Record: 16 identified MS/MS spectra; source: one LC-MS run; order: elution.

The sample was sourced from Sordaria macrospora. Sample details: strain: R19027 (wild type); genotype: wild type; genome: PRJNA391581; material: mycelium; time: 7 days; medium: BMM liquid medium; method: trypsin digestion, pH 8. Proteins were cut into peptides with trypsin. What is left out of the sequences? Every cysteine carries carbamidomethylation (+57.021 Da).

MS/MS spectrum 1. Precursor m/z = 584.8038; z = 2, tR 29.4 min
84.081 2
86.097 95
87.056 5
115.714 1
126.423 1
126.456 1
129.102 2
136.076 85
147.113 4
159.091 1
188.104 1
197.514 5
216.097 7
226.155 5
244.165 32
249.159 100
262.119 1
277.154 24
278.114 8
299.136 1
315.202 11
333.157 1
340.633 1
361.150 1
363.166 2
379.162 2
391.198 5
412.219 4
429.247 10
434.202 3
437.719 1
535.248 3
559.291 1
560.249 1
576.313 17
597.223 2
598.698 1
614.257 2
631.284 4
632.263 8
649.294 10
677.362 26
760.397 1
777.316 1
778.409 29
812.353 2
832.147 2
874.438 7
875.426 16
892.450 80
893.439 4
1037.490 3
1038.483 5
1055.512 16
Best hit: IYNTTFNAPK (high, 99%)
Backbone bonds with an ion: 9 of 9 | Species: Sordaria macrospora | Neutral mass: 1167.593 Da
Explained peaks:
* 84.081 = imm(K-NH3)
* 86.097 = imm(L/I)
* 87.056 = imm(N)
* 129.102 = y(1)-H2O
* 136.076 = imm(Y)
* 147.113 = y(1)
* 188.104 = NT-CO internal
* 216.097 = NT internal
* 226.155 = y(2)-H2O
* 244.165 = y(2)
* 249.159 = a(2)
* 262.119 = FN internal
* 277.154 = b(2)
* 278.114 = YN internal
* 315.202 = y(3)
* 333.157 = FNA internal
* 361.150 = YNT-H2O internal
* 363.166 = TFN internal
* 379.162 = YNT internal
* 391.198 = b(3)
* 412.219 = y(4)-NH3
* 429.247 = y(4)
* 434.202 = TFNA internal
* 437.719 = y(8)-H2O++
* 559.291 = y(5)-NH3
* 576.313 = y(5)
* 677.362 = y(6)
* 760.397 = y(7)-H2O
* 778.409 = y(7)
* 874.438 = y(8)-H2O
* 875.426 = y(8)-NH3
* 892.450 = y(8)
* 1038.483 = y(9)-NH3
* 1055.512 = y(9)

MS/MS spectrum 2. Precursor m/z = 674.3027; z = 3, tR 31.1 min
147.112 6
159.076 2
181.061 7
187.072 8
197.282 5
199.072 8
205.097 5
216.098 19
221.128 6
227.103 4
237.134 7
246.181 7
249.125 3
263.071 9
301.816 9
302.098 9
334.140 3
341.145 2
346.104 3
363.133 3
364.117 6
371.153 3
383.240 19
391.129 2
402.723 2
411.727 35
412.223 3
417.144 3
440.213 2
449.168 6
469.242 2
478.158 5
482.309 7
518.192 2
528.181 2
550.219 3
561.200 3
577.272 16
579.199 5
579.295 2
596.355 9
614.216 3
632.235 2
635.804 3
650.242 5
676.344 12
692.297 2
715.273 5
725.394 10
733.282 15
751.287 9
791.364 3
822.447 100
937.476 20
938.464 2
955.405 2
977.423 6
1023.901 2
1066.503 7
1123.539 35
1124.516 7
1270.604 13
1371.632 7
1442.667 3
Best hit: SQM(ox)DTATFGEDPENVHVK (high, 99%)
Backbone bonds with an ion: 16 of 17 | Species: Sordaria macrospora | Neutral mass: 2019.886 Da
Explained peaks:
* 147.112 = y(1)
* 159.076 = GE-CO internal
* 187.072 = GE internal
* 199.072 = b(2)-NH3
* 205.097 = FG internal
* 216.098 = b(2)
* 221.128 = TF-CO internal
* 227.103 = PE internal
* 237.134 = VH internal
* 246.181 = y(2)
* 249.125 = TF internal
* 263.071 = M(ox)D internal
* 302.098 = GED internal
* 334.140 = FGE internal
* 341.145 = PEN internal
* 346.104 = b(3)-NH3
* 363.133 = b(3)
* 364.117 = M(ox)DT internal
* 383.240 = y(3)
* 391.129 = QM(ox)D internal
* 402.723 = y(7)-H2O++
* 411.727 = y(7)++
* 440.213 = PENV internal
* 449.168 = FGED internal
* 469.242 = y(8)++
* 478.158 = b(4)
* 482.309 = y(4)
* 561.200 = b(5)-H2O
* 577.272 = PENVH internal
* 579.199 = b(5)
* 596.355 = y(5)
* 632.235 = b(6)-H2O
* 635.804 = y(11)++
* 650.242 = b(6)
* 676.344 = PENVHV internal
* 725.394 = y(6)
* 733.282 = b(7)-H2O
* 751.287 = b(7)
* 822.447 = y(7)
* 937.476 = y(8)
* 1066.503 = y(9)
* 1123.539 = y(10)
* 1270.604 = y(11)
* 1371.632 = y(12)
* 1442.667 = y(13)

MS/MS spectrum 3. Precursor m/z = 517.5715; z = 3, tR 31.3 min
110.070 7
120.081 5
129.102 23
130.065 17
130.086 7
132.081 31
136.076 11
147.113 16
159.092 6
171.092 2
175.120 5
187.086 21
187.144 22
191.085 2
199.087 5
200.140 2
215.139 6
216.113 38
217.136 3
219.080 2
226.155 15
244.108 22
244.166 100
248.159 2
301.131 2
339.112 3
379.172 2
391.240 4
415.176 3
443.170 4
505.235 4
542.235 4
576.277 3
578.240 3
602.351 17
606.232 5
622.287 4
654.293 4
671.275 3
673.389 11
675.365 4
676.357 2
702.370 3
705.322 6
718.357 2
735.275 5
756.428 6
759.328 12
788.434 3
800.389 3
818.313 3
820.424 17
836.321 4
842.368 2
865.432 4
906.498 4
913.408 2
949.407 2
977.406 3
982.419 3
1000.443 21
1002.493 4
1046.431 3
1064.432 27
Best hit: GWSAM(ox)HYETLDPK (high, 99%)
Backbone bonds with an ion: 6 of 12 | Species: Sordaria macrospora | Neutral mass: 1549.693 Da
Explained peaks:
* 110.070 = imm(H)
* 129.102 = y(1)-H2O
* 130.086 = y(1)-NH3
* 136.076 = imm(Y)
* 147.113 = y(1)
* 159.092 = imm(W)
* 171.092 = y(3)-H2O++
* 216.113 = a(2)
* 226.155 = y(2)-H2O
* 244.108 = b(2)
* 244.166 = y(2)
* 443.170 = SAM(ox)H internal
* 654.293 = y(11)++
* 702.370 = y(6)
* 865.432 = y(7)
* 1002.493 = y(8)

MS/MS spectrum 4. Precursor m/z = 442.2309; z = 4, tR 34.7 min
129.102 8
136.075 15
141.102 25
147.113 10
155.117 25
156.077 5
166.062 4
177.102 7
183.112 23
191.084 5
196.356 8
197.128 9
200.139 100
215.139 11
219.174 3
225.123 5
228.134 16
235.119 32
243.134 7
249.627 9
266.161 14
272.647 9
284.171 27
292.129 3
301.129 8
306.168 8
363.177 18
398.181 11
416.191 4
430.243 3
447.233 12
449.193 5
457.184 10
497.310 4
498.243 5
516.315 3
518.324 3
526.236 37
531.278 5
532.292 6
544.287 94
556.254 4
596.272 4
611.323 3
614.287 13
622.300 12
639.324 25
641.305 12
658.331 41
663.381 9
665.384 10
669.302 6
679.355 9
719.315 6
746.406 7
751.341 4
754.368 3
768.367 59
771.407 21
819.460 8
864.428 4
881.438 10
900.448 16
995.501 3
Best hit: NIPHQYIEINPYHK (high, 99%)
Backbone bonds with an ion: 8 of 13 | Species: Sordaria macrospora | Neutral mass: 1764.894 Da
Explained peaks:
* 129.102 = y(1)-H2O
* 136.075 = imm(Y)
* 147.113 = y(1)
* 200.139 = a(2)
* 215.139 = IE-CO internal
* 225.123 = IE-H2O internal
* 228.134 = b(2)
* 235.119 = PH internal
* 243.134 = IE internal
* 266.161 = y(2)-H2O
* 272.647 = y(4)++
* 284.171 = y(2)
* 292.129 = QY internal
* 301.129 = YH internal
* 363.177 = PHQ internal
* 398.181 = PYH internal
* 447.233 = y(3)
* 526.236 = PHQY internal
* 544.287 = y(4)
* 639.324 = PHQYI internal
* 641.305 = y(5)-NH3
* 658.331 = y(5)
* 768.367 = PHQYIE internal
* 771.407 = y(6)
* 900.448 = y(7)
* 995.501 = b(8)

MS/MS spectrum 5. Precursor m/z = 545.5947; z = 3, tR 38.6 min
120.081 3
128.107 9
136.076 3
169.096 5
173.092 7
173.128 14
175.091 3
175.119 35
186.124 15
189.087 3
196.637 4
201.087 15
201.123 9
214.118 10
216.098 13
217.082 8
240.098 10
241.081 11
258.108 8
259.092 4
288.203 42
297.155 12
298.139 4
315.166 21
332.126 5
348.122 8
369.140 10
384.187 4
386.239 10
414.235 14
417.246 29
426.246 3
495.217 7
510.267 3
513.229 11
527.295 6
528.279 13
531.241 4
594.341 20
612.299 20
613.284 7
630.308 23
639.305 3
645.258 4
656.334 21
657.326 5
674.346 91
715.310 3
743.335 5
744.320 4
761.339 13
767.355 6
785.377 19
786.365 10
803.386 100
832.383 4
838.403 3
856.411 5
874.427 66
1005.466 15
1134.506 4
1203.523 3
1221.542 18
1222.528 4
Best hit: VTNVSEMAEEQELR (high, 99%)
Backbone bonds with an ion: 11 of 13 | Species: Sordaria macrospora | Neutral mass: 1633.762 Da
Explained peaks:
* 173.092 = AE-CO internal
* 173.128 = a(2)
* 175.119 = y(1)
* 186.124 = NV-CO internal
* 189.087 = SE-CO internal
* 201.087 = AE internal
* 201.123 = b(2)
* 214.118 = NV internal
* 216.098 = TN internal
* 217.082 = SE internal
* 240.098 = EQ-H2O internal
* 241.081 = EE-H2O internal
* 258.108 = EQ internal
* 259.092 = EE internal
* 288.203 = y(2)
* 297.155 = b(3)-H2O
* 298.139 = b(3)-NH3
* 315.166 = b(3)
* 332.126 = EMA internal
* 348.122 = SEM internal
* 386.239 = a(4)
* 414.235 = b(4)
* 417.246 = y(3)
* 527.295 = y(4)-H2O
* 528.279 = y(4)-NH3
* 612.299 = b(6)-H2O
* 613.284 = b(6)-NH3
* 630.308 = b(6)
* 656.334 = y(5)-H2O
* 657.326 = y(5)-NH3
* 674.346 = y(5)
* 743.335 = b(7)-H2O
* 744.320 = b(7)-NH3
* 785.377 = y(6)-H2O
* 786.365 = y(6)-NH3
* 803.386 = y(6)
* 832.383 = b(8)
* 856.411 = y(7)-H2O
* 874.427 = y(7)
* 1005.466 = y(8)
* 1134.506 = y(9)
* 1203.523 = y(10)-H2O
* 1221.542 = y(10)

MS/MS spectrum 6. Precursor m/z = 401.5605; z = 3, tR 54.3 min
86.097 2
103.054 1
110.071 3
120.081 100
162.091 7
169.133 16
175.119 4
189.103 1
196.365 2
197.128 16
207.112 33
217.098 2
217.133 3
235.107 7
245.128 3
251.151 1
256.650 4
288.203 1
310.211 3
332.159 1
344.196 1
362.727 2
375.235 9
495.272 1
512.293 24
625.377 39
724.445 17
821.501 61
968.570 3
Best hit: FSFPVIHSIR (high, 99%)
Backbone bonds with an ion: 8 of 9 | Species: Sordaria macrospora | Neutral mass: 1201.660 Da
Explained peaks:
* 86.097 = imm(L/I)
* 110.071 = imm(H)
* 120.081 = imm(F)
* 169.133 = PV-CO internal
* 175.119 = y(1)
* 197.128 = PV internal
* 207.112 = a(2)
* 217.098 = b(2)-H2O
* 217.133 = FP-CO internal
* 235.107 = b(2)
* 245.128 = FP internal
* 251.151 = IH internal
* 256.650 = y(4)++
* 288.203 = y(2)
* 310.211 = PVI internal
* 332.159 = SFP internal
* 344.196 = FPV internal
* 362.727 = y(6)++
* 375.235 = y(3)
* 495.272 = y(4)-NH3
* 512.293 = y(4)
* 625.377 = y(5)
* 724.445 = y(6)
* 821.501 = y(7)
* 968.570 = y(8)

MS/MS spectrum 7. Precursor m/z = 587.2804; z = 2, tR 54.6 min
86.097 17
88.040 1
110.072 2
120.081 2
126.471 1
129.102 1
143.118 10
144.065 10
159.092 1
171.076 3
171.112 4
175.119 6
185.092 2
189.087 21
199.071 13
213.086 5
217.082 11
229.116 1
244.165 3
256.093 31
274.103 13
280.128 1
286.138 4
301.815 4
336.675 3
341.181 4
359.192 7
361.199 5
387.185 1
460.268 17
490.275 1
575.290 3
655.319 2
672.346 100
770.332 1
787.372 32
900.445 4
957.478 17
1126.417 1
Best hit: DTGIDPDVWR (high, 99%)
Backbone bonds with an ion: 8 of 9 | Species: Sordaria macrospora | Neutral mass: 1172.546 Da
Explained peaks:
* 86.097 = imm(L/I)
* 88.040 = a(1)
* 143.118 = GI-CO internal
* 159.092 = imm(W)
* 171.112 = GI internal
* 175.119 = y(1)
* 185.092 = DP-CO internal
* 189.087 = a(2)
* 199.071 = b(2)-H2O
* 213.086 = DP internal
* 217.082 = b(2)
* 229.116 = ID internal
* 256.093 = b(3)-H2O
* 274.103 = b(3)
* 286.138 = GID internal
* 336.675 = y(5)++
* 359.192 = a(4)
* 361.199 = y(2)
* 387.185 = b(4)
* 460.268 = y(3)
* 575.290 = y(4)
* 655.319 = y(5)-NH3
* 672.346 = y(5)
* 787.372 = y(6)
* 900.445 = y(7)
* 957.478 = y(8)

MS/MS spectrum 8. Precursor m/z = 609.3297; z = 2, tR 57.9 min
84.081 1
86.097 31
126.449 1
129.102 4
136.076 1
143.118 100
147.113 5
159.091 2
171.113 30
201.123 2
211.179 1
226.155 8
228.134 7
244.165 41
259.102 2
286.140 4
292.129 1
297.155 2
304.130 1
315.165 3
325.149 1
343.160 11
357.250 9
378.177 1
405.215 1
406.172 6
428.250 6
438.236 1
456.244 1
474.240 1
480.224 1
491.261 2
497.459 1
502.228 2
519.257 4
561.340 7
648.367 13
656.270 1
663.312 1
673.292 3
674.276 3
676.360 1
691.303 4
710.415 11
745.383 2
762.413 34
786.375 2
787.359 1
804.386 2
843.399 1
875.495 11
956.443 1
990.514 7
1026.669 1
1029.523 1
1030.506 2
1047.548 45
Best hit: GIGDINSGFLPK (high, 99%)
Backbone bonds with an ion: 9 of 11 | Species: Sordaria macrospora | Neutral mass: 1216.645 Da
Explained peaks:
* 84.081 = imm(K-NH3)
* 86.097 = imm(L/I)
* 129.102 = y(1)-H2O
* 143.118 = a(2)
* 147.113 = y(1)
* 171.113 = b(2)
* 226.155 = y(2)-H2O
* 228.134 = b(3)
* 244.165 = y(2)
* 259.102 = NSG internal
* 286.140 = IGD internal
* 292.129 = SGF internal
* 315.165 = a(4)
* 325.149 = b(4)-H2O
* 343.160 = b(4)
* 357.250 = y(3)
* 405.215 = SGFL internal
* 406.172 = NSGF internal
* 428.250 = a(5)
* 438.236 = b(5)-H2O
* 456.244 = b(5)
* 561.340 = y(5)
* 648.367 = y(6)
* 745.383 = y(7)-NH3
* 762.413 = y(7)
* 843.399 = b(9)-H2O
* 875.495 = y(8)
* 990.514 = y(9)
* 1029.523 = y(10)-H2O
* 1030.506 = y(10)-NH3
* 1047.548 = y(10)

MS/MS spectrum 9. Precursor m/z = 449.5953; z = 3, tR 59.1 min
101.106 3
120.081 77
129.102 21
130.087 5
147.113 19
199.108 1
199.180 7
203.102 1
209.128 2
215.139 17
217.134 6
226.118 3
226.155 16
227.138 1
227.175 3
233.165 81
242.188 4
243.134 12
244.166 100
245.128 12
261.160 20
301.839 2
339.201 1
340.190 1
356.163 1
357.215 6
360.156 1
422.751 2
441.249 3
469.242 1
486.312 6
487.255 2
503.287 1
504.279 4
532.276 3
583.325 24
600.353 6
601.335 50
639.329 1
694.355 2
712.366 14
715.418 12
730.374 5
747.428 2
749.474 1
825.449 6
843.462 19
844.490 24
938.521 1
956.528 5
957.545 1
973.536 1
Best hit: KLIVQTTGFDPK (fairly high, 85%); or another sequence or form (very low, 15%)
Backbone bonds with an ion: 3 of 11 | Species: Sordaria macrospora | Neutral mass: 1345.764 Da
Explained peaks:
* 101.106 = a(1)
* 120.081 = imm(F)
* 129.102 = y(1)-H2O
* 130.087 = y(1)-NH3
* 147.113 = y(1)
* 199.180 = LI-CO internal
* 203.102 = TT internal
* 226.155 = y(2)-H2O
* 227.138 = y(2)-NH3
* 227.175 = LI internal
* 242.188 = b(2)
* 244.166 = y(2)
* 360.156 = FDP internal
* 601.335 = y(11)-NH3++

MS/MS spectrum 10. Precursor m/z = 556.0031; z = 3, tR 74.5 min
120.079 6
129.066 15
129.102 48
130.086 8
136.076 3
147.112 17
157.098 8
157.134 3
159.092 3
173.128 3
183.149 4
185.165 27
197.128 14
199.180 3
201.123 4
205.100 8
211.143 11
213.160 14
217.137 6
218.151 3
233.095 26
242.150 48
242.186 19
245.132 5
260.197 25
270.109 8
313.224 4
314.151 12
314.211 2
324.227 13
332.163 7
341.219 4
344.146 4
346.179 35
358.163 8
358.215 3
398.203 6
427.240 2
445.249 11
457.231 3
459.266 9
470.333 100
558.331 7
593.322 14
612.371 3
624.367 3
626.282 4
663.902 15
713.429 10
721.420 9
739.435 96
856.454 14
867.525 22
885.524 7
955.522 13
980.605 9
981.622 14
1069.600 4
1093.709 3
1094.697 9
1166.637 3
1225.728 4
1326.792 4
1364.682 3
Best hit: GALVTMLLKPGDPLLK (high, 99%)
Backbone bonds with an ion: 9 of 15 | Species: Sordaria macrospora | Neutral mass: 1664.987 Da
Explained peaks:
* 129.066 = b(2)
* 129.102 = y(1)-H2O
* 130.086 = y(1)-NH3
* 147.112 = y(1)
* 173.128 = VT-CO internal
* 183.149 = PL-CO internal
* 185.165 = LV-CO internal
* 201.123 = VT internal
* 205.100 = TM-CO internal
* 211.143 = PL internal
* 213.160 = LV internal
* 217.137 = ML-CO internal
* 233.095 = TM internal
* 242.150 = b(3)
* 242.186 = y(2)-H2O
* 245.132 = ML internal
* 260.197 = y(2)
* 270.109 = PGD internal
* 313.224 = a(4)
* 314.151 = VTM-H2O internal
* 324.227 = PLL internal
* 332.163 = VTM internal
* 341.219 = b(4)
* 346.179 = TML internal
* 358.215 = MLL internal
* 398.203 = KPGD internal
* 445.249 = LVTM internal
* 459.266 = TMLL internal
* 470.333 = y(4)
* 624.367 = y(6)-H2O
* 721.420 = y(7)-H2O
* 739.435 = y(7)
* 867.525 = y(8)
* 980.605 = y(9)

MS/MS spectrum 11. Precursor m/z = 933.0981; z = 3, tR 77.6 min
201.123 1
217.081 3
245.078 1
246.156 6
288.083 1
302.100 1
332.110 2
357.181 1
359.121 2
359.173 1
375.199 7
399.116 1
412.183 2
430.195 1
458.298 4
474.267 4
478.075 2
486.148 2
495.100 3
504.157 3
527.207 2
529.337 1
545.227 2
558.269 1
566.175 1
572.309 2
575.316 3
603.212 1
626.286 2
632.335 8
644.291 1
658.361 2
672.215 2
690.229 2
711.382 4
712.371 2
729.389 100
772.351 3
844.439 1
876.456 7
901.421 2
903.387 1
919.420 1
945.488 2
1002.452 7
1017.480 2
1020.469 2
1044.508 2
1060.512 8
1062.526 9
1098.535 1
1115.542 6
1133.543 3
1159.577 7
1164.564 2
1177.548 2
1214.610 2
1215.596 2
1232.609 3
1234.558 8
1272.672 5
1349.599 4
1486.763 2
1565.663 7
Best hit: VDGGESVQFTLVSEDGDEGFPGTVEAR (high, 99%)
Backbone bonds with an ion: 18 of 26 | Species: Sordaria macrospora | Neutral mass: 2796.272 Da
Explained peaks:
* 201.123 = TV internal
* 217.081 = ES internal
* 245.078 = ED internal
* 246.156 = y(2)
* 288.083 = DGD internal
* 302.100 = EDG internal
* 332.110 = SED internal
* 359.121 = DGGE internal
* 359.173 = GFPG internal
* 375.199 = y(3)
* 474.267 = y(4)
* 527.207 = b(6)-H2O
* 545.227 = b(6)
* 575.316 = y(5)
* 626.286 = b(7)-H2O
* 632.335 = y(6)
* 644.291 = b(7)
* 711.382 = y(7)-H2O
* 712.371 = y(7)-NH3
* 729.389 = y(7)
* 772.351 = b(8)
* 876.456 = y(8)
* 901.421 = b(9)-H2O
* 919.420 = b(9)
* 1002.452 = b(10)-H2O
* 1020.469 = b(10)
* 1044.508 = y(10)-H2O
* 1062.526 = y(10)
* 1115.542 = b(11)-H2O
* 1133.543 = b(11)
* 1177.548 = y(11)
* 1214.610 = b(12)-H2O
* 1215.596 = b(12)-NH3
* 1232.609 = b(12)
* 1234.558 = y(12)
* 1349.599 = y(13)
* 1565.663 = y(15)

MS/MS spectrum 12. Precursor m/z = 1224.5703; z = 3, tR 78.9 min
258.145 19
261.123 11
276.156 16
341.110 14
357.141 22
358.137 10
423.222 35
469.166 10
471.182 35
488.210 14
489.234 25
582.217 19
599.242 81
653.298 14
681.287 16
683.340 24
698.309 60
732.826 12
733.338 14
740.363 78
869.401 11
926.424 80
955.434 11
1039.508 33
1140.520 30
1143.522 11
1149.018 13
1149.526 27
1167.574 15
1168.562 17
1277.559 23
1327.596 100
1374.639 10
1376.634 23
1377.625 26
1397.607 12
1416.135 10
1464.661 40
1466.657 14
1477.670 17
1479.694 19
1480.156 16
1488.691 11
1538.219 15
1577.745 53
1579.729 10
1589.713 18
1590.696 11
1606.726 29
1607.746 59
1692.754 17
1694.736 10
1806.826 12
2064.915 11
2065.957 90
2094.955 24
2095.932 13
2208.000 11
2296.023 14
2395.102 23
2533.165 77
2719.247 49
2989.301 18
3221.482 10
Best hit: (ac)-ADQNQVQQWHVTEPYLDLHCQLGEGPYFEK (high, 99%)
Backbone bonds with an ion: 21 of 29 | Species: Sordaria macrospora | Neutral mass: 3670.689 Da
Explained peaks:
* 258.145 = y(2)-H2O
* 261.123 = PY internal
* 276.156 = y(2)
* 357.141 = b(3)
* 358.137 = DQN internal
* 423.222 = y(3)
* 471.182 = b(4)
* 489.234 = PYLD internal
* 582.217 = b(5)-NH3
* 599.242 = b(5)
* 681.287 = b(6)-NH3
* 683.340 = y(5)
* 698.309 = b(6)
* 732.826 = y(12)++
* 740.363 = y(6)
* 869.401 = y(7)
* 926.424 = y(8)
* 1039.508 = y(9)
* 1140.520 = b(9)
* 1167.574 = y(10)
* 1277.559 = b(10)
* 1327.596 = y(11)
* 1376.634 = b(11)
* 1464.661 = y(12)
* 1466.657 = b(24)++
* 1477.670 = b(12)
* 1577.745 = y(13)
* 1589.713 = b(13)-NH3
* 1606.726 = b(13)
* 1692.754 = y(14)
* 2065.957 = y(17)
* 2094.955 = b(17)
* 2208.000 = b(18)
* 2296.023 = y(19)
* 2395.102 = y(20)
* 2989.301 = b(25)

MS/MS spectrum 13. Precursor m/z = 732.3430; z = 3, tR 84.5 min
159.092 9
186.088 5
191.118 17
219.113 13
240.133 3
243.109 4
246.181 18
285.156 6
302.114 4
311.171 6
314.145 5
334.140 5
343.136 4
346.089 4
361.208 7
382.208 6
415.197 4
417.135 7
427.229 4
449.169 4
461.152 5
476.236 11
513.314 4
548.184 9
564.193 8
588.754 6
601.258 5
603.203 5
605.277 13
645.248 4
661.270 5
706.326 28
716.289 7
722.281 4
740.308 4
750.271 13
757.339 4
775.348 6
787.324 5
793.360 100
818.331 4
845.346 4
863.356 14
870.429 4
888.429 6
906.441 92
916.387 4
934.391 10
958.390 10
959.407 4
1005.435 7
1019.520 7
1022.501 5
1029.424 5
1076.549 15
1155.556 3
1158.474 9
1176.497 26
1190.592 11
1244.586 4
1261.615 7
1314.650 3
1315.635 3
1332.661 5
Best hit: FADDDWLAANGLLSTEDDVK (high, 99%)
Backbone bonds with an ion: 17 of 19 | Species: Sordaria macrospora | Neutral mass: 2194.007 Da
Explained peaks:
* 159.092 = imm(W)
* 186.088 = AN internal
* 191.118 = a(2)
* 219.113 = b(2)
* 243.109 = ANG internal
* 246.181 = y(2)
* 285.156 = NGL internal
* 302.114 = DW internal
* 314.145 = AANG internal
* 334.140 = b(3)
* 346.089 = DDD internal
* 361.208 = y(3)
* 415.197 = DWL internal
* 449.169 = b(4)
* 461.152 = TEDD internal
* 476.236 = y(4)
* 564.193 = b(5)
* 605.277 = y(5)
* 706.326 = y(6)
* 722.281 = a(6)
* 750.271 = b(6)
* 775.348 = y(7)-H2O
* 793.360 = y(7)
* 845.346 = b(7)-H2O
* 863.356 = b(7)
* 888.429 = y(8)-H2O
* 906.441 = y(8)
* 916.387 = b(8)-H2O
* 934.391 = b(8)
* 1005.435 = b(9)
* 1019.520 = y(9)
* 1076.549 = y(10)
* 1158.474 = b(11)-H2O
* 1176.497 = b(11)
* 1190.592 = y(11)
* 1244.586 = y(12)-NH3
* 1261.615 = y(12)
* 1314.650 = y(13)-H2O
* 1315.635 = y(13)-NH3
* 1332.661 = y(13)

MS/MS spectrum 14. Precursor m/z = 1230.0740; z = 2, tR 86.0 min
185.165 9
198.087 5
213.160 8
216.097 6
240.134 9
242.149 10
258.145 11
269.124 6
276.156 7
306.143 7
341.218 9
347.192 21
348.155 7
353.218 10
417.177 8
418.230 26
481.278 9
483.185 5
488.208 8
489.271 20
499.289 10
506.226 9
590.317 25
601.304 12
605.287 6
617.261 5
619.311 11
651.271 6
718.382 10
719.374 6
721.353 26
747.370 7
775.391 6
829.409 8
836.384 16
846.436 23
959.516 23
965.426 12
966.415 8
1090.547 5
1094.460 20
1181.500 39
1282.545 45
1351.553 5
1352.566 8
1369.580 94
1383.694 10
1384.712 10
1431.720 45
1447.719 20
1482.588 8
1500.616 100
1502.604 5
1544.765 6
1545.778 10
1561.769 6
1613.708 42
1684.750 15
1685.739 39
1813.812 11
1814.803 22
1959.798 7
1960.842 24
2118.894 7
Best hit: VLQSAFEALMSTSEEDMTAAAEK (high, 99%)
Backbone bonds with an ion: 19 of 22 | Species: Sordaria macrospora | Neutral mass: 2458.133 Da
Explained peaks:
* 185.165 = a(2)
* 198.087 = QS-H2O internal
* 213.160 = b(2)
* 216.097 = QS internal
* 242.149 = LQ internal
* 258.145 = y(2)-H2O
* 276.156 = y(2)
* 306.143 = SAF internal
* 341.218 = b(3)
* 347.192 = y(3)
* 348.155 = AFE internal
* 418.230 = y(4)
* 481.278 = b(5)-H2O
* 489.271 = y(5)
* 499.289 = b(5)
* 590.317 = y(6)
* 721.353 = y(7)
* 775.391 = b(7)
* 829.409 = b(8)-NH3
* 836.384 = y(8)
* 846.436 = b(8)
* 959.516 = b(9)
* 965.426 = y(9)
* 1090.547 = b(10)
* 1094.460 = y(10)
* 1181.500 = y(11)
* 1282.545 = y(12)
* 1351.553 = y(13)-H2O
* 1352.566 = y(13)-NH3
* 1369.580 = y(13)
* 1482.588 = y(14)-H2O
* 1500.616 = y(14)
* 1613.708 = y(15)
* 1684.750 = y(16)
* 1813.812 = y(17)
* 1814.803 = y(17) 13C
* 1960.842 = y(18)
* 2118.894 = y(20)

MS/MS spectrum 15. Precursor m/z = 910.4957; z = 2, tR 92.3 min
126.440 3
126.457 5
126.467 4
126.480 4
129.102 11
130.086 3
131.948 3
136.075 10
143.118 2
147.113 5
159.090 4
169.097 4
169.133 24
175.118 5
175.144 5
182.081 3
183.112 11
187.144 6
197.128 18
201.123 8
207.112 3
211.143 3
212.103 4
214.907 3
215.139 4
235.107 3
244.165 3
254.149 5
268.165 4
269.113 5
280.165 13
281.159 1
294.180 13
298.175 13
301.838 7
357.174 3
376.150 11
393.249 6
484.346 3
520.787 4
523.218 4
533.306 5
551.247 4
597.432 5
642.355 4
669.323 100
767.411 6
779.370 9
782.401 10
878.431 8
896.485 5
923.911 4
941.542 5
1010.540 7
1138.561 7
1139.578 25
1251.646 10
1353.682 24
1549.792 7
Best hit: LSAPVTIENLLPYDFK (fairly high, 90%)
Backbone bonds with an ion: 6 of 15 | Species: Sordaria macrospora | Neutral mass: 1818.977 Da
Explained peaks:
* 129.102 = y(1)-H2O
* 130.086 = y(1)-NH3
* 136.075 = imm(Y)
* 147.113 = y(1)
* 183.112 = b(2)-H2O
* 201.123 = b(2)
* 244.165 = a(3)
* 254.149 = b(3)-H2O
* 268.165 = APV internal
* 280.165 = PVT-H2O internal
* 294.180 = y(2)
* 298.175 = PVT internal
* 357.174 = IEN internal
* 376.150 = PYD internal
* 523.218 = PYDF internal
* 669.323 = y(5)
* 782.401 = y(6)
* 1251.646 = y(10)

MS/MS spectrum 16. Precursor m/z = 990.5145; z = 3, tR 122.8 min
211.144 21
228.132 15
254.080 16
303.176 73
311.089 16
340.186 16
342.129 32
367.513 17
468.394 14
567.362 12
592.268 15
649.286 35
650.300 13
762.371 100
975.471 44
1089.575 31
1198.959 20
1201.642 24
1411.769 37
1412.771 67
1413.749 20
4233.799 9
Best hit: NIPEDSFPEILGVM(ox)PILLNVLGSSDQR (fairly high, 90%)
Backbone bonds with an ion: 8 of 26 | Species: Sordaria macrospora | Neutral mass: 2968.522 Da
Explained peaks:
* 211.144 = IP internal
* 228.132 = b(2)
* 303.176 = y(2)
* 340.186 = IPE internal
* 342.129 = PED internal
* 592.268 = y(5)
* 649.286 = y(6)
* 762.371 = y(7)
* 975.471 = y(9)
* 1201.642 = y(11)
* 1411.769 = y(13)